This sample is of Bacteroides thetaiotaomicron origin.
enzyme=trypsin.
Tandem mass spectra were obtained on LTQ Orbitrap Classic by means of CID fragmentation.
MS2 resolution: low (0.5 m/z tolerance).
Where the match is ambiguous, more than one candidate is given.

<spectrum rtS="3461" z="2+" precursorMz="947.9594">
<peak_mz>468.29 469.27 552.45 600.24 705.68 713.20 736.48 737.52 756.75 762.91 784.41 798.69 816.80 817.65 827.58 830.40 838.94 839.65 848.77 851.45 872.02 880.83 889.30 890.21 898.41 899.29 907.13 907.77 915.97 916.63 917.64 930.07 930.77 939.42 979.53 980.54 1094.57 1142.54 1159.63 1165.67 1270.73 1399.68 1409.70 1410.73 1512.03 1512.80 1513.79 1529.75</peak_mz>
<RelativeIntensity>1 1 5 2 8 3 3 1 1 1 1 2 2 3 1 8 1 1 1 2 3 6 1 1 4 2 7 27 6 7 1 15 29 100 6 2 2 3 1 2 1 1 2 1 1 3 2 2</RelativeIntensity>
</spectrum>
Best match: QIEDMLADKDKEIM[Oxidation]TV - near certain, 99%
Elemental formula: C79H135N19O30S2 | Share of listed intensity explained: 52% | Cleavages seen: 4 of 15 | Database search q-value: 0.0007 | Protein: Ribosome-recycling factor (frr, Q8A5J0) | Observed mass: 1893.904 Da | Order not fixed by the main ion series: Q1-D4, M5-L6, A7-D8, K9-D10, K11-V16
Peak assignments:
| m/z | ion |
|---|---|
| 705.68 | y12^2 |
| 713.20 | b6-NH3 |
| 736.48 | y6 |
| 737.52 | y6+i |
| 898.41 | b8-H2O |
| 899.29 | b8-H2O+i |
| 916.63 | b8 |
| 917.64 | b8+i |
| 939.42 | precursor-H2O^2 |
| 979.53 | y8 |
| 980.54 | y8+i |
| 1142.54 | b10-NH3 |
| 1165.67 | y10 |
| 1409.70 | y12 |
| 1410.73 | y12+i |
| 1512.80 | b13-NH3 |
| 1513.79 | b13-NH3+i |